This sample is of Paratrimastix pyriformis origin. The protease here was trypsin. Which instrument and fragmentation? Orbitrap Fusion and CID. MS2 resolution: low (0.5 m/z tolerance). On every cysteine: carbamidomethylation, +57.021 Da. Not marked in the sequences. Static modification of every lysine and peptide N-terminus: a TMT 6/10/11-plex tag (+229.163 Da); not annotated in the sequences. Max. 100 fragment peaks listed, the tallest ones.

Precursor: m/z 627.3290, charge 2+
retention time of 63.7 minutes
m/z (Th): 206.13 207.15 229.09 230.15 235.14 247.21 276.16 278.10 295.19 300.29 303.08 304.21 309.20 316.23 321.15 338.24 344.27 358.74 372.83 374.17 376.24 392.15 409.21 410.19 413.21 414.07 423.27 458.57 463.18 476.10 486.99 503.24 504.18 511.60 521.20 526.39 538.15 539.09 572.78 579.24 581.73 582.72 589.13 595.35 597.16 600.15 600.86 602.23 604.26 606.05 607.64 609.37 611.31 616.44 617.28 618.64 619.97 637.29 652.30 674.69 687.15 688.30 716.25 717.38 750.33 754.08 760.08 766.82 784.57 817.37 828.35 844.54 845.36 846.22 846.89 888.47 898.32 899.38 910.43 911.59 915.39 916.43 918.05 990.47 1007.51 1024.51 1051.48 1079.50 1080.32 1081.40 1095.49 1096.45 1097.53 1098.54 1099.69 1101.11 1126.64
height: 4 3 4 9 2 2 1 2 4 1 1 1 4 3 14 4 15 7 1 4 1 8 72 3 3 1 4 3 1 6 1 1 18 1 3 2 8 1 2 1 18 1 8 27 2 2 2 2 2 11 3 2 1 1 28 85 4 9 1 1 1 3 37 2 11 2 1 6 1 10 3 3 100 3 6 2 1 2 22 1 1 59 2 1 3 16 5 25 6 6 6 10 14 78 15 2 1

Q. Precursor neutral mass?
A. 1252.643 Da, from (m/z − 1.00728) × 2.

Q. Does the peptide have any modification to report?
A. Negative.

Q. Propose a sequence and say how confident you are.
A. NCIVEAYR (almost certain)

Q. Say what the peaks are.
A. a1 (316.23) | y2-NH3 (321.15) | y2 (338.24) | b1 (344.27) | y3-NH3 (392.15) | y3 (409.21) | y3 isotope (410.19) | b2 (504.18) | y4-NH3 (521.20) | y4 (538.15) | y4 isotope (539.09) | b3 (617.28) | parent-H2O++ (618.64) | y5 (637.29) | b4 (716.25) | b4 isotope (717.38) | y6 (750.33) | a5 (817.37) | b5-NH3 (828.35) | b5 (845.36) | b5 isotope (846.22) | b6-NH3 (899.38) | y7 (910.43) | y7 isotope (911.59) | b6 (916.43) | a7 (1051.48) | b7 (1079.50) | b7 isotope (1080.32)

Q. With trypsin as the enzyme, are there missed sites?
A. No missed sites.